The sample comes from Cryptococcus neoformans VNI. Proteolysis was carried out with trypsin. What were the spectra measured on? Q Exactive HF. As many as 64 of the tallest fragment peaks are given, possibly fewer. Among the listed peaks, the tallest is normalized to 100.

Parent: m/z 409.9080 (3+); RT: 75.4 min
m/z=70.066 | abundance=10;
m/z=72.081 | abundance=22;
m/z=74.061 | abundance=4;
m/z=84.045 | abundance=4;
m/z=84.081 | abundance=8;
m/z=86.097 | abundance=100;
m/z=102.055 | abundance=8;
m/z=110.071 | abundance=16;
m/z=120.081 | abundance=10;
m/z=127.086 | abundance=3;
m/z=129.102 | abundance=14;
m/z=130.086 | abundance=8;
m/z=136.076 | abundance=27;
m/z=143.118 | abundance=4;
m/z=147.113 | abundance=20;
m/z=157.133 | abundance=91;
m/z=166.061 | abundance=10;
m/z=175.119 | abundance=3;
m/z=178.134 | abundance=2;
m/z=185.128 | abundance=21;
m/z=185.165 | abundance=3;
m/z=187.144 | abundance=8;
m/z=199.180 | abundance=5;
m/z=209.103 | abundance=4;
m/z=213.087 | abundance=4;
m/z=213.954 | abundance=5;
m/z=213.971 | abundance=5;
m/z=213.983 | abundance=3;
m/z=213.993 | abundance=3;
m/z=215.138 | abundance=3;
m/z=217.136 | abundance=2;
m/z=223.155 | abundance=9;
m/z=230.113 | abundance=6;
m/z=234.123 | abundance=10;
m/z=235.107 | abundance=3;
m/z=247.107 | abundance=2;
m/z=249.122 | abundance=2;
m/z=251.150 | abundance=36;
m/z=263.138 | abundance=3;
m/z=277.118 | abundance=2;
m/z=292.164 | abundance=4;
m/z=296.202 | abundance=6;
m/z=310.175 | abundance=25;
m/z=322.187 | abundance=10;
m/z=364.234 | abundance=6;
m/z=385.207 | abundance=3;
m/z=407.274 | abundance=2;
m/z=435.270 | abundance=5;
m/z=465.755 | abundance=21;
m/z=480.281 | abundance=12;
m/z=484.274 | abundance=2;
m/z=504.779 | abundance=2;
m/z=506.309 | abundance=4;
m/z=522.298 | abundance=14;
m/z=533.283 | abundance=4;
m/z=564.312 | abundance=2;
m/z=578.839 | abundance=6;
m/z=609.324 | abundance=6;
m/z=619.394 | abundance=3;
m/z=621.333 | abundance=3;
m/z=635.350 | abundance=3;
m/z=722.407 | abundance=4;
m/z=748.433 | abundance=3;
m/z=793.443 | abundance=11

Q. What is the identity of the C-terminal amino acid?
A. Lysine, symbol K.

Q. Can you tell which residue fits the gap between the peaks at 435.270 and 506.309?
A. Spacing 71.039 -> alanine (A), residue mass 71.037.

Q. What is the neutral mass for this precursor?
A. 1226.702 Da, obtained as 3 × (m/z − 1.00728).

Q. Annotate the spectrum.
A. 147.113 y1 +K | 74.061 y1^2+ | 310.175 y2 +Y | 480.281 y4 +AV | 609.324 y5 +E | 722.407 y6 +L | 793.443 y7 +A | 465.755 y8^2+ +H | 522.298 y9^2+ +L | 578.839 y10^2+ +L | 185.128 b2 +AL | 435.270 b4 +LH | 506.309 b5 +A | 619.394 b6 +L | 748.433 b7 +E | 129.102 y1-H2O | 130.086 y1-NH3 | 292.164 y2-H2O | 157.133 a2 | 407.274 a4 | 209.103 HA internal | 223.155 LH-CO internal | 251.150 LH internal | 263.138 VY internal | 322.187 LHA internal | 364.234 LLH internal | 385.207 ALEA internal | 72.081 imm. V | 84.045 imm. E-H2O | 84.081 imm. K-NH3 | 86.097 imm. L/I | 102.055 imm. E | 110.071 imm. H | 136.076 imm. Y

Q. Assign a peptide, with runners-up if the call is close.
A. ALLHALEAVYK (0.99)

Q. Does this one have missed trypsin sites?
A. None were missed.